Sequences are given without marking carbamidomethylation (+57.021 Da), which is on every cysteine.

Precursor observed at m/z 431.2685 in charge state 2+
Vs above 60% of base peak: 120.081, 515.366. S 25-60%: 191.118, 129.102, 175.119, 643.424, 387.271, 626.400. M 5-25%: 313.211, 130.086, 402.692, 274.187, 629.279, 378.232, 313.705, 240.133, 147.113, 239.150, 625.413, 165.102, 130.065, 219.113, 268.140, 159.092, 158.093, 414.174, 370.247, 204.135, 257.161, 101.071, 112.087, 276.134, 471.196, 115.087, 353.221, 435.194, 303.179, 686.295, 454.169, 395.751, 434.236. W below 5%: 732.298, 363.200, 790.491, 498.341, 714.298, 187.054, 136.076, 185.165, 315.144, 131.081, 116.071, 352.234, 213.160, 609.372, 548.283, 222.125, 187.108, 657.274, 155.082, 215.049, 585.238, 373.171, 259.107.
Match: AFQKLVR
Certainty: very high, 99%
Not ruled out: none
Modified residues: none
Molecular formula: C40H68N12O9
Error: -0.9 ppm
Share of listed intensity explained: 57%
Bond coverage: 6 of 6
Neutral mass: 860.522 Da
Matched peaks: y1+ 175.119, y2+ 274.187, y3+ 387.271, y4+ 515.366, y5+ 643.424, y6+ 790.491, y6++ 395.751, b2+ 219.113, y1-NH3+ 158.093, y2-NH3+ 257.161, y3-NH3+ 370.247, y4-NH3+ 498.341, y5-NH3+ 626.400, y5-NH3++ 313.705, a2+ 191.118, LV-CO internal 185.165, LV internal 213.160, FQ internal 276.134, Imm-Q 101.071, Imm-R-NH3 112.087, Imm-F 120.081

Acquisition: Recorded for this sample: run type: standard. Tandem mass spectra were obtained by HCD. The peptides are synthetic standards.